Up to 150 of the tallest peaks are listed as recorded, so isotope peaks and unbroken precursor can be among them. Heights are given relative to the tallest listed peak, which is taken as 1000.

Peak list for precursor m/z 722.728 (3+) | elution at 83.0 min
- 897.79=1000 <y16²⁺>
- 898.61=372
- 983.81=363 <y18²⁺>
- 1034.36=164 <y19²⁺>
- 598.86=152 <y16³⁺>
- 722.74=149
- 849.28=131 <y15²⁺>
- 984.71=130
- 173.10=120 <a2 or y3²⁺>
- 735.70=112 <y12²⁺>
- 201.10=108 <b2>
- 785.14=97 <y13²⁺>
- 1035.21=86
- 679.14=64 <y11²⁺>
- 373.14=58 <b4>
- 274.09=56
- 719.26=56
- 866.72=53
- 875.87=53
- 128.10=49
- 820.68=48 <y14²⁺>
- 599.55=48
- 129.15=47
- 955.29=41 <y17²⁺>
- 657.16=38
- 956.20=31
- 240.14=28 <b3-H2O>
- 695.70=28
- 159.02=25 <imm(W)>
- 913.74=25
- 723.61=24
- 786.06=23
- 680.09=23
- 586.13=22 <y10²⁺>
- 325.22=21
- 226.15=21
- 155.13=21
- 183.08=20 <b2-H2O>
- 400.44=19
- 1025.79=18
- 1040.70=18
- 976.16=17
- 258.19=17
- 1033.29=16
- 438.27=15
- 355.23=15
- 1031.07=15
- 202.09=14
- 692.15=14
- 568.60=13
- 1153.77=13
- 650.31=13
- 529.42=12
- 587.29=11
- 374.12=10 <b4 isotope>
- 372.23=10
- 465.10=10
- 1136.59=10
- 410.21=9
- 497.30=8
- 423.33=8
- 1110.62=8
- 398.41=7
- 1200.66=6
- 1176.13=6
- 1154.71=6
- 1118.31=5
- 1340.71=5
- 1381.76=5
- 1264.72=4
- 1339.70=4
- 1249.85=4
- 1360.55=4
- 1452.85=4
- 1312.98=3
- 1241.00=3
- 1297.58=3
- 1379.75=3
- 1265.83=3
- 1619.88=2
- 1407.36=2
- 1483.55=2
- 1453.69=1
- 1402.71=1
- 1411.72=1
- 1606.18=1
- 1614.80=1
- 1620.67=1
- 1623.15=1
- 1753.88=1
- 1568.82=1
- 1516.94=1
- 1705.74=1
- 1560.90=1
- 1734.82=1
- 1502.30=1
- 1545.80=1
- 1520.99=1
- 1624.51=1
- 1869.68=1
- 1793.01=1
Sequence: VTGDPGAVLWLEEIRQGVAR
Assignment confidence: very high
Elemental formula: C96H156N28O29; Bond coverage: 10 of 19; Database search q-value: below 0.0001; Neutral mass: 2165.162 Da; Order not fixed by the main ion series: L11-R20

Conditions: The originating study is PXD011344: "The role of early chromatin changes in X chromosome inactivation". The biological source of the sample is Mus musculus. Experimental condition: strain: TX1072 female embryonic stem cell line or derived clone; material: embryonic stem cell nuclear extract; extract: anti-FLAG immunoprecipitation, on-bead digest. Protease used: trypsin. Measured on Orbitrap Fusion (HCD). Fragment m/z values are accurate only to about 0.5.